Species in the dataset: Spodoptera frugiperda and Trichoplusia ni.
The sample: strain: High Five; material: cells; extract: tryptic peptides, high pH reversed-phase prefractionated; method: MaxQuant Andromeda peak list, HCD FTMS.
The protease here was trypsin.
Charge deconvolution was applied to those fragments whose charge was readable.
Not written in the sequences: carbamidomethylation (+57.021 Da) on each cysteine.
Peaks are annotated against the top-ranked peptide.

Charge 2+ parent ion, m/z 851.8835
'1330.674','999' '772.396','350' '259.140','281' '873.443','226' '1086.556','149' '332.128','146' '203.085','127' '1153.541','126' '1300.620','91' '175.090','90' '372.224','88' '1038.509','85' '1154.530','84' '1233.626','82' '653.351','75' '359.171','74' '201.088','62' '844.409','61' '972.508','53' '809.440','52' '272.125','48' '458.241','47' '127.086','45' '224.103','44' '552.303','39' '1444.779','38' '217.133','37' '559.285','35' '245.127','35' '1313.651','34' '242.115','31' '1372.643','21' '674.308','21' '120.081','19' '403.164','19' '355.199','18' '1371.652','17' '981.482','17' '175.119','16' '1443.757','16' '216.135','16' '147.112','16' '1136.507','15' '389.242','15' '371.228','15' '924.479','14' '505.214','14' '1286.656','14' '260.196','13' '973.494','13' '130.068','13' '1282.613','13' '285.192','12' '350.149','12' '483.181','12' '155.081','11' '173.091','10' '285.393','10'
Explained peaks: 147.112: y_1; 260.196: y_2; 389.242: y_3; 552.303: y_4; 653.351: y_5; 809.440: y_7; 924.479: y_8; 981.482: y_9; 1038.509: y_10; 1153.541: y_11; 1300.620: y_12; 1371.652: y_13; 203.085: b_2; 332.128: b_3; 403.164: b_4; 371.228: y_3-H2O; 1136.507: y_11-NH3; 1282.613: y_12-H2O; 175.090: a_2; 272.125: int(AEA); 120.081: imm. F
Top hit: MAEAFN[+0.9840]GGDGVTYELK, probability 0.99
PTMs: deamidation on N6
Precursor mass error: -1.9 ppm
Intensity explained: 25%
Cleavages seen: 13 of 15
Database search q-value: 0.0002
Protein: Zinc finger protein 525-like (LOC113498684, A0A7E5W1U1)
Observed mass: 1701.752 Da
Order not fixed by the main ion series: M1-A2, G10-V11